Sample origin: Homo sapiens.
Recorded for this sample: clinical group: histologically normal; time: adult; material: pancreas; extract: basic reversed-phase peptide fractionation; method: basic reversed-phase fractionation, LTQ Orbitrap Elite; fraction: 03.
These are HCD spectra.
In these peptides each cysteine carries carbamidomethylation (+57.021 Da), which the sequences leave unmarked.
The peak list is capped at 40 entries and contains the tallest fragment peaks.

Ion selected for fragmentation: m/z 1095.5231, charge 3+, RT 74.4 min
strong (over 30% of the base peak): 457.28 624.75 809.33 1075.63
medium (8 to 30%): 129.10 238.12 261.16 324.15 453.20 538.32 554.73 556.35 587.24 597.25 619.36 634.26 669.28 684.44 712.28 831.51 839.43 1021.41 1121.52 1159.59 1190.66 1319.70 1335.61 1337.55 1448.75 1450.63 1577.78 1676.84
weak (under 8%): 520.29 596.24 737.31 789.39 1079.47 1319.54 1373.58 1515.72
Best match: ASPPEEGSPDPDSTGALVEEEDPFFKVPVNK
Assignment confidence: strong
Modifications: none; Error: +2.0 ppm; Explained intensity: 62%; Species: Homo sapiens; Observed mass: 3283.547 Da; Order not fixed by the main ion series: A1-D10, P11-L17, P23-F24, P28-V29, N30-K31
Assignments: {"y1-H2O": 129.10, "b3-H2O": 238.12, "y2": 261.16, "internal PPE": 324.15, "internal PPEE": 453.20, "y4": 457.28, "internal PFFK": 520.29, "y9++": 538.32, "y5": 556.35, "internal PPEEGS": 597.25, "internal PFFKV": 619.36, "y6": 684.44, "b8-H2O": 737.31, "y13++": 789.39, "y7": 831.51, "y9": 1075.63, "y21++": 1159.59, "y10": 1190.66, "y11": 1319.70, "y12": 1448.75, "y13": 1577.78, "y14": 1676.84}